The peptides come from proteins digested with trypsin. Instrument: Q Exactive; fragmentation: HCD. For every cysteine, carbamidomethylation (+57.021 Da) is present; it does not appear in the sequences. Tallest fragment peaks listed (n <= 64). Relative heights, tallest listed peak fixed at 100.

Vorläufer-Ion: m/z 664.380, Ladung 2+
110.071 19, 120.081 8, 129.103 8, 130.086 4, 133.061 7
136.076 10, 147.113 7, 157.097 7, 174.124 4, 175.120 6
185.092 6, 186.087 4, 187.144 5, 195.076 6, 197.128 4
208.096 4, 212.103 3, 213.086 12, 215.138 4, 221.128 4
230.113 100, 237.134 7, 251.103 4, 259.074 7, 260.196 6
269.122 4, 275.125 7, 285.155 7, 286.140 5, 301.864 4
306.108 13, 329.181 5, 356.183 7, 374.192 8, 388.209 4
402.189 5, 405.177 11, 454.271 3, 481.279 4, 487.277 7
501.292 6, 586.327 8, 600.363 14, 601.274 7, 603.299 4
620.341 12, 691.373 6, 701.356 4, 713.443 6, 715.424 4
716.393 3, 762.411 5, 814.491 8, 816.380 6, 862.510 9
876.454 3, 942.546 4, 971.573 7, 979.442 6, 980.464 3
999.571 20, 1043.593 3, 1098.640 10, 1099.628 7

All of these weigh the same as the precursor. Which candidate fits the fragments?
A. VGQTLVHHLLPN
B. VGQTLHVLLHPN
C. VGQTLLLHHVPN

Candidate C. Matching b and y ions: 8 for A, 8 for B and 12 for C.

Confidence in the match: confident
Ion assignments: 133.061 [y1] | 230.113 [y2] | 329.181 [y3] | 603.299 [y5] | 942.546 [y8] | 1043.593 [y9] | 586.327 [y10^2+] | 157.097 [b2] | 285.155 [b3] | 862.510 [b8] | 999.571 [b9] | 1098.640 [b10] | 212.103 [y2-H2O] | 213.086 [y2-NH3] | 481.279 [b5-H2O] | 129.103 [a2] | 971.573 [a9] | 186.087 [int(GQ)] | 187.144 [int(TL-CO)] | 197.128 [int(VP)] | 215.138 [int(TL)] | 237.134 [int(HV)] | 275.125 [int(HH)] | 374.192 [int(HHV)] | 388.209 [int(LHH)] | 487.277 [int(LHHV)] | 501.292 [int(LLHH)] | 110.071 [imm. H]